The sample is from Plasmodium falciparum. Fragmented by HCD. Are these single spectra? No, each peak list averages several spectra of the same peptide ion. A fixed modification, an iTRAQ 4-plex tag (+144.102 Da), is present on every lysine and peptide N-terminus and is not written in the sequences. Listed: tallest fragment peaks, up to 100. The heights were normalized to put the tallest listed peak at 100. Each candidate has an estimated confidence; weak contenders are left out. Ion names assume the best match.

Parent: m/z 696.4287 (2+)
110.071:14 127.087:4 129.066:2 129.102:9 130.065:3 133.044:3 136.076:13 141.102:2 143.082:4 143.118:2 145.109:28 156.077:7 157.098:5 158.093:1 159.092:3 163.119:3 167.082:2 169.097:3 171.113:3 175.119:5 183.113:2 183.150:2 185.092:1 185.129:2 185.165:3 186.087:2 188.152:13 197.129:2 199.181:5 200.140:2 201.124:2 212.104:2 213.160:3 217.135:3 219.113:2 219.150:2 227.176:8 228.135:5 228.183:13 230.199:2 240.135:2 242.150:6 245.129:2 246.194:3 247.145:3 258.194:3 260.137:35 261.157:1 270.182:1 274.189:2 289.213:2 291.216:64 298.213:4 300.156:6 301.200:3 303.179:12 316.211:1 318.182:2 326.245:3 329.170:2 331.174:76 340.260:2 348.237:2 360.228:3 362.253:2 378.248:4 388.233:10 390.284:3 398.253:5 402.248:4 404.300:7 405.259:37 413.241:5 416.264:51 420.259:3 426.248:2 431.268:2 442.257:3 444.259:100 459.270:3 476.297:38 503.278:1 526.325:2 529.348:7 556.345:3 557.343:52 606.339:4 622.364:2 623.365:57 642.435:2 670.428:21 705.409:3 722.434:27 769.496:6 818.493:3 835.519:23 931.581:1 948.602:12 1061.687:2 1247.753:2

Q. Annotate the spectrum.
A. 291.216 is y1; 405.259 is y2; 476.297 is y3; 623.365 is y4; 722.434 is y5; 835.519 is y6; 948.602 is y7; 1061.687 is y8; 260.137 is b1; 331.174 is b2; 444.259 is b3; 557.343 is b4; 670.428 is b5; 769.496 is b6; 274.189 is y1-NH3; 388.233 is y2-NH3; 459.270 is y3-NH3; 606.339 is y4-NH3; 705.409 is y5-NH3; 818.493 is y6-NH3; 931.581 is y7-NH3; 426.248 is b3-H2O; 303.179 is a2; 416.264 is a3; 529.348 is a4; 642.435 is a5; 158.093 is internal AN-CO; 185.129 is internal AI; 185.165 is internal LV-CO; 186.087 is internal AN; 199.181 is internal II-CO; 213.160 is internal LV; 219.113 is internal FA; 219.150 is internal VF-CO; 227.176 is internal II; 247.145 is internal VF; 298.213 is internal AII; 318.182 is internal VFA; 326.245 is internal ILV; 340.260 is internal IIL; 360.228 is internal LVF; 431.268 is internal LVFA; 145.109 is intact tag

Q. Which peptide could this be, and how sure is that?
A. DAIILVFANK
Reliability: near certain

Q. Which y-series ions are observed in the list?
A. y1, y2, y3, y4, y5, y6, y7 and y8.

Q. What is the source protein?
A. ADP-ribosylation factor 1 (ARF1, Q7KQL3), residues 118 to 127.

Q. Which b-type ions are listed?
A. b1, b2, b3, b4, b5 and b6.

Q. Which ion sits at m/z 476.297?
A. mz=476.297; ion=y3; description=the last 3 residues (ANK), charge 1+